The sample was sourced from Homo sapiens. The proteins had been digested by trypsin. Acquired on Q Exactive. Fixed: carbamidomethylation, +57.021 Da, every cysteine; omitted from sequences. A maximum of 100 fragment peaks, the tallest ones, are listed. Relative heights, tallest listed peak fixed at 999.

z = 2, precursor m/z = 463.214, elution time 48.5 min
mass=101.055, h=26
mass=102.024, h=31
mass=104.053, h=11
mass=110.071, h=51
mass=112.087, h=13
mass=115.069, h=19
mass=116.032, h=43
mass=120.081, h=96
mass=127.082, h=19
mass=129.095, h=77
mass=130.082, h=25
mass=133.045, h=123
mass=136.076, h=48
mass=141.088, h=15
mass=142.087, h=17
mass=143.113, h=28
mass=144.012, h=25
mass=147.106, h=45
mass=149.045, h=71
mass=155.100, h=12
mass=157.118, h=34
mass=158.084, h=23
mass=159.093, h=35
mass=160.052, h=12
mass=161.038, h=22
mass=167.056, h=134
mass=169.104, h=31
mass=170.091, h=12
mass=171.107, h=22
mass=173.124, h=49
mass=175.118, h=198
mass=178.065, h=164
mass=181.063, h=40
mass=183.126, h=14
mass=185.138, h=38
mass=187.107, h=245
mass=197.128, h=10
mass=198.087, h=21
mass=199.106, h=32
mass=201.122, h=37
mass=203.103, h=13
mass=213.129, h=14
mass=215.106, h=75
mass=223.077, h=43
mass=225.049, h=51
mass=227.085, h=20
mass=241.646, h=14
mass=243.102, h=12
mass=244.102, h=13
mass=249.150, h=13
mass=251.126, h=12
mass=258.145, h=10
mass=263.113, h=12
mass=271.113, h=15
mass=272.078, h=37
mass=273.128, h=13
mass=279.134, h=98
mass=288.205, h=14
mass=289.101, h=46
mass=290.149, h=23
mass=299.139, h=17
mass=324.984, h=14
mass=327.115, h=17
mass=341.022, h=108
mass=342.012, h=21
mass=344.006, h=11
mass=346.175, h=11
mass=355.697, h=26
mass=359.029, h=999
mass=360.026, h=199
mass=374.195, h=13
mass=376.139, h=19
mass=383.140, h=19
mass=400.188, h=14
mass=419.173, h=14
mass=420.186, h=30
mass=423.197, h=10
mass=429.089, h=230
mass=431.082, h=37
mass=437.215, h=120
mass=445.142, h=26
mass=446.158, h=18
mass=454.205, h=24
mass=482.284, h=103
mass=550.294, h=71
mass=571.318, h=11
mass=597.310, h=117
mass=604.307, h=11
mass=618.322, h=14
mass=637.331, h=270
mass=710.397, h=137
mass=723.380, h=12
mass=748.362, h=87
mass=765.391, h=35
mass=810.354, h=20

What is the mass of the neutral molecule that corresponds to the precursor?
In daltons, 924.413, from (m/z − 1.00728) × 2.

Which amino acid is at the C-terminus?
Arginine, i.e. R.

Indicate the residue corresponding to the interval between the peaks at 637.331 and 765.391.
With a residue mass of 128.059, glutamine (Q) matches the gap of 128.060.

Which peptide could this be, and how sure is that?
CQSIFDR (almost certain)

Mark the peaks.
y1+	175.118
y2+	290.149
y3+	437.215
y4+	550.294
y5+	637.331
y6+	765.391
b2+	289.101
y3-NH3+	420.186
y6-NH3+	748.362
y6-H2O++	374.195
a1+	133.045
precursor-H2O++	454.205
imm. R-NH3	112.087
imm. F	120.081

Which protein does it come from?
Serine protease inhibitor Kazal-type 5 (SPINK5, Q9NQ38), residues 885 to 891.

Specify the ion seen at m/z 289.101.
Peak at m/z 289.101, assigned b2+: the first 2 residues (CQ), charge 1+.

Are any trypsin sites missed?
No missed sites.

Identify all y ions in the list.
y1, y2, y3, y4, y5 and y6.